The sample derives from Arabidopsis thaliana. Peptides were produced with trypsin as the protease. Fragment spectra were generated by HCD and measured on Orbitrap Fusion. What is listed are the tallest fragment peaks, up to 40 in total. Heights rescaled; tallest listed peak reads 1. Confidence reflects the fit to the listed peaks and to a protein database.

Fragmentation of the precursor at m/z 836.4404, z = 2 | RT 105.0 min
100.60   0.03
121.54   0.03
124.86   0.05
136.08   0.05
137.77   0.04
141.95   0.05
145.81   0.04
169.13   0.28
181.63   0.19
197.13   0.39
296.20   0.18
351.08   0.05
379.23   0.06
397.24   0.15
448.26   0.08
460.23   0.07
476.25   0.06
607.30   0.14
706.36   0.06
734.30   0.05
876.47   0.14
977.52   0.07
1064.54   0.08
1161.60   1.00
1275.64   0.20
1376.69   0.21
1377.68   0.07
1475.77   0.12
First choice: PVVTNPSTGLVFGNNR (very strong, 99%)
Theoretical neutral mass: 1670.8740 Da; Bond coverage: 10 of 15; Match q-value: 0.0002; Neutral mass: 1670.866 Da; Termini: one end was not made by the enzyme; Order not shown by the fragments: P1-V2, G9-L10, G13-R16
Fragment assignments:
100.60   0.03 = ?
121.54   0.03 = ?
124.86   0.05 = ?
136.08   0.05 = ?
137.77   0.04 = ?
141.95   0.05 = ?
145.81   0.04 = ?
169.13   0.28 = a2
181.63   0.19 = ?
197.13   0.39 = b2
296.20   0.18 = b3
351.08   0.05 = ?
379.23   0.06 = b4-H2O
397.24   0.15 = b4
448.26   0.08 = ?
460.23   0.07 = y4
476.25   0.06 = ?
607.30   0.14 = y5
706.36   0.06 = y6
734.30   0.05 = ?
876.47   0.14 = y8
977.52   0.07 = y9
1064.54   0.08 = y10
1161.60   1.00 = y11
1275.64   0.20 = y12
1376.69   0.21 = y13
1377.68   0.07 = ?
1475.77   0.12 = y14